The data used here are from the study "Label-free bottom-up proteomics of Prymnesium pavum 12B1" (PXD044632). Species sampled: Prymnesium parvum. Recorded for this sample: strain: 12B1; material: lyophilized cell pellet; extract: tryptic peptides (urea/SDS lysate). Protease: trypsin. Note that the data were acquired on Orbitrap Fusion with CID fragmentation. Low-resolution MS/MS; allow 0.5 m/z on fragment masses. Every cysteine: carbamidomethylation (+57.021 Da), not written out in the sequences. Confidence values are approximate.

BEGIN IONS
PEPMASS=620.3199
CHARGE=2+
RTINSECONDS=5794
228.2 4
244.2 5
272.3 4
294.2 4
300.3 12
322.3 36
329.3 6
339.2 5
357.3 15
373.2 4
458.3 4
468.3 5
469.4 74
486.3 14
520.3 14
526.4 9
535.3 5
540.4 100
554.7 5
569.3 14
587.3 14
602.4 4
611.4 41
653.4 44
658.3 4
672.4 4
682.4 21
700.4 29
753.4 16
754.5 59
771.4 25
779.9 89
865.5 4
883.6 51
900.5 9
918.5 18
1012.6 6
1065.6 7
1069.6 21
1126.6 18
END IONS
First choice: LGGEETLAFFR, secure, 99%
Theoretical neutral mass: 1238.6295 Da; Bond coverage: 10 of 10; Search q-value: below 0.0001; Protein match: Uncharacterized protein (AB1Y20_000587, A0AB34K9H1); Position in protein: 54-64; Organism: Prymnesium parvum; Observed mass: 1238.625 Da; Residues whose order the peaks leave open: none
Annotation: 540.4 (y(4)), 469.4 (y(3)), 754.5 (y(6)), 883.6 (y(7)), 653.4 (y(5)), 611.4 (p-H2O²⁺), 322.3 (y(2)), 700.4 (b(7)), 771.4 (b(8)), 1069.6 (y(9)), 682.4 (b(7)-H2O), 918.5 (b(9)), 1126.6 (y(10)), 753.4 (b(8)-H2O), 357.3 (b(4)), 486.3 (b(5)), 587.3 (b(6)), 569.3 (b(6)-H2O), 526.4 (y(9)-H2O²⁺), 900.5 (b(9)-H2O), 1065.6 (b(10)), 329.3 (a(4)), 1012.6 (y(8)), 468.3 (b(5)-H2O), 535.3 (y(9)²⁺), 339.2 (b(4)-H2O), 672.4 (a(7)), 228.2 (b(3)), 458.3 (a(5)), 865.5 (y(7)-H2O)